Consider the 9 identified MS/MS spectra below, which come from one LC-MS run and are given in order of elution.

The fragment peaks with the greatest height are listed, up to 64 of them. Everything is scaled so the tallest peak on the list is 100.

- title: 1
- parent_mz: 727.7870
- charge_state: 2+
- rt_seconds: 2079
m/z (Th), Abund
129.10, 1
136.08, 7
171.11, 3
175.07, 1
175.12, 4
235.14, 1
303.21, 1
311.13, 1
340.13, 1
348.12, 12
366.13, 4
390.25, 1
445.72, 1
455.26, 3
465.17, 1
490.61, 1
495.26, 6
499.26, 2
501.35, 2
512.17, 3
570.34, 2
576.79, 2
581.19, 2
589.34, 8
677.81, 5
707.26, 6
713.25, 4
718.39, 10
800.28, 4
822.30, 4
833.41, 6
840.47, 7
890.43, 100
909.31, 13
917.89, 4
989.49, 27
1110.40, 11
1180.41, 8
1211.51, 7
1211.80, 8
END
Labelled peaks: y2 = 311.13, y6 = 707.26, y7 = 822.30, y8 = 909.31, y10 = 1110.40, b2 = 171.11, y11-NH3 = 1180.41, immonium Y = 136.08
Suggested sequence: IGSSSNSDGHDSYE
How sure: good, 90%
Molecular formula: C57H83N17O28
Share of listed intensity explained: 18%
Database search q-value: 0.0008
From protein: Dentin sialophosphoprotein (Dspp, P97399)
Protein positions: 430-443

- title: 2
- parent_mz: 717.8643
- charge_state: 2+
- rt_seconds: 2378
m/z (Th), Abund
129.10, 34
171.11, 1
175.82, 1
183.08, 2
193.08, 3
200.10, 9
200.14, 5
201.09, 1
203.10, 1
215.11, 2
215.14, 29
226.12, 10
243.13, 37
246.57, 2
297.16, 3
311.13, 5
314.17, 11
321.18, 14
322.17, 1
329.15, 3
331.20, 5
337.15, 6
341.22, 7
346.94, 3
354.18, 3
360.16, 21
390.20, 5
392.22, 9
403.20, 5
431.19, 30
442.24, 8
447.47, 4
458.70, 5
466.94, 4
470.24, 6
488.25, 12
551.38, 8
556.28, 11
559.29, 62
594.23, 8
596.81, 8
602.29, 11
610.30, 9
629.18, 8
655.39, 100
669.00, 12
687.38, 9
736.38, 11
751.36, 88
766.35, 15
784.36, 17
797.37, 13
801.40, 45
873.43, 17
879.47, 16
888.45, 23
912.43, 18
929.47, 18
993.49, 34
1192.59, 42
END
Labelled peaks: y2 = 193.08, y3 = 321.18, y4 = 392.22, y7 = 751.36, y8 = 879.47, y9 = 993.49, y11 = 1192.59, y11++ = 596.81, b2 = 243.13, b3 = 314.17, b4 = 442.24, b5 = 556.28, y9-H2O++ = 488.25, a2 = 215.14, int EAQ-H2O = 311.13, int EAQ = 329.15, int PFD = 360.16, int PFDA = 431.19, int PFDAK = 559.29
Suggested sequence: IEAQNKPFDAKSS
How sure: firm, 99%
Molecular formula: C62H99N17O22
Share of listed intensity explained: 49%
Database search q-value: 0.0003

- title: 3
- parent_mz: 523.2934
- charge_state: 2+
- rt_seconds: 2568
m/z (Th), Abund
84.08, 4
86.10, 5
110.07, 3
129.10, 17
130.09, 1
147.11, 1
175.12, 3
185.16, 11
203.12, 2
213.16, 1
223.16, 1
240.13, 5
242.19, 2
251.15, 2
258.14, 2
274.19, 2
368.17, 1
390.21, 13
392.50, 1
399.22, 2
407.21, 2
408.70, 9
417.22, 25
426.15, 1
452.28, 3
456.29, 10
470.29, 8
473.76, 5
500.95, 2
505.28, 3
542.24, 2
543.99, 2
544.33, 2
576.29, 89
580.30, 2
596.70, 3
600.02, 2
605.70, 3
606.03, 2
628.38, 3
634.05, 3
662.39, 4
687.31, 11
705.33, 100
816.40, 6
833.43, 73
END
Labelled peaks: y1 = 175.12, y4 = 390.21, y5 = 576.29, y6 = 705.33, y7 = 833.43, y7++ = 417.22, y8++ = 473.76, b2 = 213.16, b4 = 470.29, y6-H2O = 687.31, y7-NH3 = 816.40, y7-NH3++ = 408.70, a2 = 185.16, int KE-H2O = 240.13, int IK = 242.19, int KE = 258.14, immonium K-NH3 = 84.08, immonium L/I = 86.10
Suggested sequence: VIKEWGTGR
How sure: firm, 99%
Molecular formula: C47H76N14O13
Share of listed intensity explained: 82%
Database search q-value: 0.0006
From protein: Sarcoplasmic/endoplasmic reticulum calcium ATPase 1 (Atp2a1, Q8R429)
Protein positions: 548-556

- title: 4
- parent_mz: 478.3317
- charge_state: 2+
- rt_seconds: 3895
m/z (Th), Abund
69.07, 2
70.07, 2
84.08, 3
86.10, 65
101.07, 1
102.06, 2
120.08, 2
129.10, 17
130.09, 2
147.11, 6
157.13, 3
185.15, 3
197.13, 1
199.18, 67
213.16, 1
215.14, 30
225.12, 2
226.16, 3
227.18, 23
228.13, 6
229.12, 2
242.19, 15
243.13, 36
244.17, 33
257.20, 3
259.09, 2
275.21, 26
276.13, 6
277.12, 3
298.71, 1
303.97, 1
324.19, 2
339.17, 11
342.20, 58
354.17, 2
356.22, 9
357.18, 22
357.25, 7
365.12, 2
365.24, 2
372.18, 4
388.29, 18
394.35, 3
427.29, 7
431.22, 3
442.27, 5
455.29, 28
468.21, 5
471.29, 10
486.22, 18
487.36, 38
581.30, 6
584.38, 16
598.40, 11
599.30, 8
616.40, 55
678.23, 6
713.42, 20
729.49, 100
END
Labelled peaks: y1 = 147.11, y2 = 275.21, y3 = 388.29, y4 = 487.36, y5 = 616.40, y6 = 729.49, y6++ = 365.24, b2 = 227.18, y1-H2O = 129.10, y1-NH3 = 130.09, y2-H2O = 257.20, y5-H2O = 598.40, a2 = 199.18, int VL = 213.16, int IE-CO = 215.14, int IE-H2O = 225.12, int EV = 229.12, int LK = 242.19, int IE = 243.13, int IEV-H2O = 324.19, int IEV = 342.20, int IIE = 356.22, int IIEV = 455.29, immonium K-NH3 = 84.08, immonium L/I = 86.10, immonium E = 102.06
Suggested sequence: IIIEVLKK
How sure: firm, 99%
Molecular formula: C46H86N10O11
Share of listed intensity explained: 74%
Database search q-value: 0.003
From protein: Myoglobin (Mb, P04247)
Protein positions: 111-118

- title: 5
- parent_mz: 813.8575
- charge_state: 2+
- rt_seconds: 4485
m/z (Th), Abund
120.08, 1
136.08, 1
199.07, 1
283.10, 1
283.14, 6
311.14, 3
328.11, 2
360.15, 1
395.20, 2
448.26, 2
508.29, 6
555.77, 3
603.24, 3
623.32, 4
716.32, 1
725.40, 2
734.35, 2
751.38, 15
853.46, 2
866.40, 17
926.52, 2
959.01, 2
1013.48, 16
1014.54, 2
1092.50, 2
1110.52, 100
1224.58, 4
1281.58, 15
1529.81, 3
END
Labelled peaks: y3 = 395.20, y4 = 508.29, y5 = 623.32, y6 = 751.38, y7 = 866.40, y8 = 1013.48, y9 = 1110.52, y9++ = 555.77, y10 = 1224.58, y11 = 1281.58, y6-NH3 = 734.35, y9-H2O = 1092.50, b2-H2O = 199.07, b3-H2O = 328.11, int PFD = 360.15, int PFDQD = 603.24, immonium F = 120.08, immonium Y = 136.08
Suggested sequence: DTEGNPFDQDIYGR
How sure: firm, 99%
Molecular formula: C69H99N19O27
Share of listed intensity explained: 89%
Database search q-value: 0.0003
From protein: Serpin H1 (Serpinh1, P19324)
Protein positions: 359-372

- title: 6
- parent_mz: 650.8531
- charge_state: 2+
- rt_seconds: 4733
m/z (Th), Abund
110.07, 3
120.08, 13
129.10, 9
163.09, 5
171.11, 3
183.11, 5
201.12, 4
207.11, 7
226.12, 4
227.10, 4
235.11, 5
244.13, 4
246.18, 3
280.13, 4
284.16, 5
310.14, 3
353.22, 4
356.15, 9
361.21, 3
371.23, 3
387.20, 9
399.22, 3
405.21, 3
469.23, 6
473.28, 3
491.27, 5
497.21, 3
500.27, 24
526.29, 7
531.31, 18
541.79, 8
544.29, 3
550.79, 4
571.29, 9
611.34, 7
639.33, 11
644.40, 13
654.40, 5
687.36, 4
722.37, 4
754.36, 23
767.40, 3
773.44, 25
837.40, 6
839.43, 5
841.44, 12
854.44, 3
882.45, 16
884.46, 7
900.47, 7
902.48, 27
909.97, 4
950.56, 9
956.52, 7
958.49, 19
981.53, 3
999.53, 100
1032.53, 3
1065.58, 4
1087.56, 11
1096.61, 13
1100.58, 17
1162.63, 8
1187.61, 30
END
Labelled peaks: y2 = 246.18, y3 = 361.21, y5 = 531.31, y6 = 644.40, y7 = 773.44, y8 = 902.48, y9 = 999.53, y9++ = 500.27, y10 = 1100.58, y10++ = 550.79, y11 = 1187.61, b2 = 201.12, b4 = 399.22, y9-H2O = 981.53, y9-H2O++ = 491.27, y10-H2O++ = 541.79, b2-H2O = 183.11, b3-H2O = 284.16, a4 = 371.23, int LG = 171.11, int PE = 227.10, int DK = 244.13, int PEE = 356.15, int PEEL = 469.23, int PEELGL = 639.33
Suggested sequence: ISTPEELGLDKV
How sure: firm, 99%
Molecular formula: C57H97N13O21
Share of listed intensity explained: 55%
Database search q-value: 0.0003
From protein: Cytochrome c oxidase subunit 5A, mitochondrial (Cox5a, P12787)
Protein positions: 135-146

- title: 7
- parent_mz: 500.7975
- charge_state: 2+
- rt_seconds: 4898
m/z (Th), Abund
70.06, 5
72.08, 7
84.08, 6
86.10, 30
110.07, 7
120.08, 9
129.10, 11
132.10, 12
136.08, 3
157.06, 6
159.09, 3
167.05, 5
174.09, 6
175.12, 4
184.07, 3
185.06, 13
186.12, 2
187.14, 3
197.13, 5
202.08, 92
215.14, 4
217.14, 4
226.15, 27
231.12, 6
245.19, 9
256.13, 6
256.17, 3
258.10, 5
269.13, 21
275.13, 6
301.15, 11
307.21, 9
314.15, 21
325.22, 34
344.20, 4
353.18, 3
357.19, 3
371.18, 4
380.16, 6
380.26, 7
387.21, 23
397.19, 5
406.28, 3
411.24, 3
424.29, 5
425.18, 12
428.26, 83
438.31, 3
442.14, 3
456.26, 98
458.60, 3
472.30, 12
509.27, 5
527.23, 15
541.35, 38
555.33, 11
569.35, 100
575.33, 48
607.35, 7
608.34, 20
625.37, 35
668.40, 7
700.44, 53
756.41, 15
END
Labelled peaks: y1 = 132.10, y2 = 245.19, y6 = 700.44, b2 = 202.08, b3 = 301.15, b6 = 625.37, b7 = 756.41, b2-H2O = 184.07, b2-NH3 = 185.06, b5-NH3 = 509.27, b6-H2O = 607.35, b6-NH3 = 608.34, a2 = 174.09, int VPK = 325.22, int VMI = 344.20, int VPKV = 424.29, int PKVM = 456.26, int KVMI = 472.30, int PKVMI = 569.35, immonium P = 70.06, immonium V = 72.08, immonium K-NH3 = 84.08, immonium L/I = 86.10
Suggested sequence: SNVPKVMIL
How sure: firm, 98%
Molecular formula: C45H81N11O12S
Share of listed intensity explained: 56%
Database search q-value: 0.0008
From protein: Collagen alpha-1(XII) chain (Col12a1, Q60847)
Protein positions: 539-547

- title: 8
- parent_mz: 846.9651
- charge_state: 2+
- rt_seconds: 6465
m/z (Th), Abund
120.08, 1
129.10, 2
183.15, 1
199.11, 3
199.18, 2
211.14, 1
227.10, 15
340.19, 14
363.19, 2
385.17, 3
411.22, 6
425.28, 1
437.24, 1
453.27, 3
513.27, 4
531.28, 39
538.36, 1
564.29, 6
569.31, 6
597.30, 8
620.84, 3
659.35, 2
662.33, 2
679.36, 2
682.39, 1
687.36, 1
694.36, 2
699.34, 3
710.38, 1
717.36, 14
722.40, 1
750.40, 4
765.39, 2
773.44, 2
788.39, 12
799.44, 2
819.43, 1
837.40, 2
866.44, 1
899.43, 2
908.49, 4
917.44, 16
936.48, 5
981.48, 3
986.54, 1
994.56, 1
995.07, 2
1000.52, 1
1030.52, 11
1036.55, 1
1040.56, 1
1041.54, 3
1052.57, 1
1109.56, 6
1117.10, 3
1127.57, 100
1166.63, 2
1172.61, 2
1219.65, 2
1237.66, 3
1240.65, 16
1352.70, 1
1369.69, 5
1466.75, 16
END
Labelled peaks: y3 = 363.19, y5 = 531.28, y6 = 717.36, y7 = 788.39, y8 = 917.44, y9 = 1030.52, y10 = 1127.57, y10++ = 564.29, y11 = 1240.65, y11++ = 620.84, y12 = 1369.69, y13 = 1466.75, b4 = 453.27, y1-H2O = 129.10, y5-H2O = 513.27, y6-H2O = 699.34, y8-H2O = 899.43, y10-H2O = 1109.56, a2 = 199.18, a4 = 425.28, int LP-CO = 183.15, int PE-CO = 199.11, int LP = 211.14, int PE = 227.10, int LPE = 340.19, int PATD = 385.17, int PLEA = 411.22, int PELP = 437.24, int PLEAW = 597.30, int PELPLE = 679.36, int PLEAWP = 694.36
Suggested sequence: ILPELPLEAWPATDK
How sure: firm, 99%
Molecular formula: C80H125N17O23
Share of listed intensity explained: 82%
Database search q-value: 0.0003
From protein: Amelogenin, X isoform (Amelx, P63277)
Protein positions: 189-203

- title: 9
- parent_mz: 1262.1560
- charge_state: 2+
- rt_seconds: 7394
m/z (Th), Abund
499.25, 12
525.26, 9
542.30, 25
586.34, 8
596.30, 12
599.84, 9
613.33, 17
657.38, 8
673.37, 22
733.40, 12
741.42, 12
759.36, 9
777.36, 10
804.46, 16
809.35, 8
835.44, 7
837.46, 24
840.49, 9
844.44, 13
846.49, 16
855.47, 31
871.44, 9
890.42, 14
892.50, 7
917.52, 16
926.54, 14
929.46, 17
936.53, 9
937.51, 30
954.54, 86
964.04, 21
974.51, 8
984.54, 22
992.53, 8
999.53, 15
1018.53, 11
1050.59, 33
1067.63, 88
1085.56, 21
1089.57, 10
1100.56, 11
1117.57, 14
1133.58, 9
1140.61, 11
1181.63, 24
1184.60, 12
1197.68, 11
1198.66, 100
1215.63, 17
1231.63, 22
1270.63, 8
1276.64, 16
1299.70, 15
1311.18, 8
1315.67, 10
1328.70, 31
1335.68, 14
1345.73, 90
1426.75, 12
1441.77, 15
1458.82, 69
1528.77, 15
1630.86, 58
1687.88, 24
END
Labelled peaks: b5 = 542.30, b6 = 613.33, b7 = 741.42, b8 = 855.47, b9 = 954.54, b10 = 1067.63, b11 = 1198.66, b12 = 1345.73, b12++ = 673.37, b13 = 1458.82, b15 = 1630.86, b16 = 1687.88, b16++ = 844.44, b5-NH3 = 525.26, b6-NH3 = 596.30, b8-H2O = 837.46, b9-H2O = 936.53, b9-NH3 = 937.51, b10-NH3 = 1050.59, b11-NH3 = 1181.63, b12-NH3 = 1328.70, b13-NH3 = 1441.77, b16-H2O++ = 835.44, b18-H2O++ = 929.46, a9 = 926.54
Suggested sequence: LNTNVAKNVIMFLGDGMGVSTVTAA
How sure: good, 90%
Molecular formula: C109H183N29O35S2
Share of listed intensity explained: 64%
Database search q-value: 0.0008

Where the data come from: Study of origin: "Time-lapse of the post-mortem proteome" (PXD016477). organism=Mus musculus. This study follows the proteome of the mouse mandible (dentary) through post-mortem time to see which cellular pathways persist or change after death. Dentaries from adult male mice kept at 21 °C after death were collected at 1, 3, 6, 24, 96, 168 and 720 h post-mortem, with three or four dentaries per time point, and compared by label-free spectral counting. Sample details: strain: CBB6F1; material: mandible (dentary); genotype: wild type; treatment: post-mortem at 21 °C; time: 24 h post-mortem. The digesting enzyme was trypsin. Instrument = Q Exactive.